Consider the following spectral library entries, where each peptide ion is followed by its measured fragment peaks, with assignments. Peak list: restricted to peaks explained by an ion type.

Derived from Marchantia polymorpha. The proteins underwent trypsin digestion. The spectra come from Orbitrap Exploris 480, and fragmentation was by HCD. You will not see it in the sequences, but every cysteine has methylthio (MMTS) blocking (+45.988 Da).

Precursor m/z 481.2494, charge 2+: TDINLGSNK
127.0502 6 internal GS-H2O
129.1020 72 y1-H2O
130.0862 17 y1-NH3
145.0607 12 internal GS
147.1126 36 y1
189.0867 57 a2
200.1393 15 internal IN-CO
217.0816 100 b2
228.1341 22 internal IN
244.1288 14 y2-NH3
258.1450 6 internal LGS
261.1556 20 y2
312.1548 6 b3-H2O
330.1653 10 b3
343.1603 5 internal DIN
348.1878 26 y3
387.1990 9 y4-H2O
405.2089 67 y4
472.2456 7 precursor-H2O 2+
518.2920 44 y5
615.3092 19 y6-NH3
632.3357 80 y6
745.4185 57 y7
860.4475 21 y8
ID confidence: 99%

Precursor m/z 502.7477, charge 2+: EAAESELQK
129.1020 15 y1-H2O
130.0860 17 y1-NH3
143.0812 8 internal AA
147.1125 31 y1
173.0918 93 a2
183.0761 36 b2-H2O
189.0870 3 internal ES-CO
199.0710 9 internal ES-H2O
201.0866 72 b2
217.0814 20 internal ES
225.1229 3 internal EL-H2O
242.1493 15 internal LQ
243.1336 3 internal EL
254.1129 14 b3-H2O
257.1602 19 y2-H2O
258.1443 36 y2-NH3
270.1077 5 internal AES-H2O
272.1230 7 b3
275.1709 31 y2
288.1187 6 internal AES
328.1134 10 internal ESE-H2O
330.1650 11 internal SEL
346.1234 8 internal ESE
383.1554 9 b4-H2O
388.2545 31 y3
393.7020 5 y7-H2O 2+
417.1603 6 internal AESE
458.2230 5 internal SELQ
459.2071 3 internal ESEL
470.1873 3 b5-H2O
499.2867 5 y4-H2O
517.2969 16 y4
586.3185 5 y5-H2O
587.3052 8 y5-NH3
604.3287 100 y5
715.3608 34 y6-H2O
733.3709 45 y6
786.3953 4 y7-H2O
804.4079 49 y7
875.4460 8 y8
ID confidence: 99%